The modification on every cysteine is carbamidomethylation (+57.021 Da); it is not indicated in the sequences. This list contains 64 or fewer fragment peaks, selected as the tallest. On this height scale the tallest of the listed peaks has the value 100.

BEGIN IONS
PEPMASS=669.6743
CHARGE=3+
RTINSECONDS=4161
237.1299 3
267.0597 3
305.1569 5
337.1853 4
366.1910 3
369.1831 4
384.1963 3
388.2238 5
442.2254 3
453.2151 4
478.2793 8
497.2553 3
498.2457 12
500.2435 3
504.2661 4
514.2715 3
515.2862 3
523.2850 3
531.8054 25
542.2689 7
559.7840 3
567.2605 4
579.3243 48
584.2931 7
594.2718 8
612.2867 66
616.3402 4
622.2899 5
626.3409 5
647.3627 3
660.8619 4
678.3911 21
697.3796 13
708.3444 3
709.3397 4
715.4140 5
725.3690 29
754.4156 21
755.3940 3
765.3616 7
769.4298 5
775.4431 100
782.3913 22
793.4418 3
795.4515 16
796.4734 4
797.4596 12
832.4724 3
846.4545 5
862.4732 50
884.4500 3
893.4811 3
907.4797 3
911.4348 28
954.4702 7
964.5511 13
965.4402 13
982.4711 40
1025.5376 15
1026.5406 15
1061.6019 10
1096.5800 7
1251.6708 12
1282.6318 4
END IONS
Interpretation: HVFNNIGEAYSPVTGVFR
Estimated confidence: very strong, 99%
Modifications: none
Calculated mass: 2006.0010 Da
Error: +0.0 ppm
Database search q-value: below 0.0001
Precursor neutral mass: 2006.001 Da
Fragment matches:
b(2): 237.1299
y(2)-NH3: 305.1569
b(3)-H2O: 366.1910
b(3): 384.1963
y(7)++: 388.2238
y(4): 478.2793
b(4): 498.2457
y(9)-H2O++: 504.2661
y(5): 579.3243
a(5): 584.2931
b(5)-H2O: 594.2718
b(5): 612.2867
y(6): 678.3911
a(6): 697.3796
b(6)-NH3: 708.3444
b(6): 725.3690
y(14)++: 755.3940
b(14)++: 765.3616
y(7): 775.4431
b(7): 782.3913
y(8): 862.4732
b(8): 911.4348
a(9): 954.4702
b(9)-NH3: 965.4402
b(9): 982.4711
y(9): 1025.5376
y(9) isotope: 1026.5406
y(10): 1096.5800
y(12): 1282.6318

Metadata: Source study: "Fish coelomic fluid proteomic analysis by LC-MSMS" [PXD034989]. Whole fluids stacked on NuPAGE gel and in-gel trypsin digested; HPLC fractions digested in solution. nanoLC on Aurora C18 column with 120 min (fluids) or 40 min (fractions) gradient, timsTOF Pro PASEF DDA. Enzyme: trypsin. The mass spectrometer was timsTOF Pro.